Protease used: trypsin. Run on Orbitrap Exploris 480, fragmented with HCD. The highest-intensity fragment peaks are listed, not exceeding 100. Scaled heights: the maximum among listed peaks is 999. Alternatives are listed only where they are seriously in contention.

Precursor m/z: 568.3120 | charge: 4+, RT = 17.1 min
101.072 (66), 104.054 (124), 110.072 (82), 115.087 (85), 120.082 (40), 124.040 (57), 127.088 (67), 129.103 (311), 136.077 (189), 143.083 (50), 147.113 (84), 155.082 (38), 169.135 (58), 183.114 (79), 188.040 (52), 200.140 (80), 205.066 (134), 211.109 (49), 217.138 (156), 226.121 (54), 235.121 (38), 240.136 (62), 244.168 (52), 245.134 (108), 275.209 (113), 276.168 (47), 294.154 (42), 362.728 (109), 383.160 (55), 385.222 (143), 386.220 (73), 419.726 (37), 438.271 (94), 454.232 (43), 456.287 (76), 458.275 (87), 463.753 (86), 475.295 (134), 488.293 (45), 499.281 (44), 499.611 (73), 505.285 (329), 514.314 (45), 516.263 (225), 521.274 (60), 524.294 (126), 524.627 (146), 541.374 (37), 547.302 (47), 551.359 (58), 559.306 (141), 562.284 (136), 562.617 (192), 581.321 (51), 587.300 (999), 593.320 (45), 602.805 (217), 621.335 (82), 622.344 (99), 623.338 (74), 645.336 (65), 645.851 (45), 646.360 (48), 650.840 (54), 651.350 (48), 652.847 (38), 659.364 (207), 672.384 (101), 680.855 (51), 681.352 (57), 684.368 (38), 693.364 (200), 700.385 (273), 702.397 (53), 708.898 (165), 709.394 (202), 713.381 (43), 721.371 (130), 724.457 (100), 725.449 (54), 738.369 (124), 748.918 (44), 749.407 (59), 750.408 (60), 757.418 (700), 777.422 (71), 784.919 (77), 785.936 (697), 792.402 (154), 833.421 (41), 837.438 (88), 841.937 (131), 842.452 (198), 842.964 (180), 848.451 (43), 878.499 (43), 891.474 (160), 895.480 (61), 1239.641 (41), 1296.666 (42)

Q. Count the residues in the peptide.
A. 21 residues.

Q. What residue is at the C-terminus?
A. K = lysine.

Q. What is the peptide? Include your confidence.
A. RVEMALGPVTRTEAGNLAEKK
Confidence in the match: probable, 90%

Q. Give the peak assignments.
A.
147.113,y1
275.209,y2
475.295,y4
659.364,y12++
708.898,y13++
757.418,y14++
505.285,y14+++
785.936,y15++
524.294,y15+++
385.222,b3
516.263,b4
587.300,b5
294.154,b5++
700.385,b6
784.919,b15++
841.937,b16++
129.103,y1-H2O
748.918,y14-NH3++
777.422,y15-NH3++
120.082,b2-NH3++
837.438,b8-NH3
833.421,b16-NH3++
559.306,a5
127.088,internal GP-CO
155.082,internal GP
458.275,internal VTRT
684.368,internal PVTRTE
104.054,immonium M
524.627,y15+++ isotope
709.394,y13++ isotope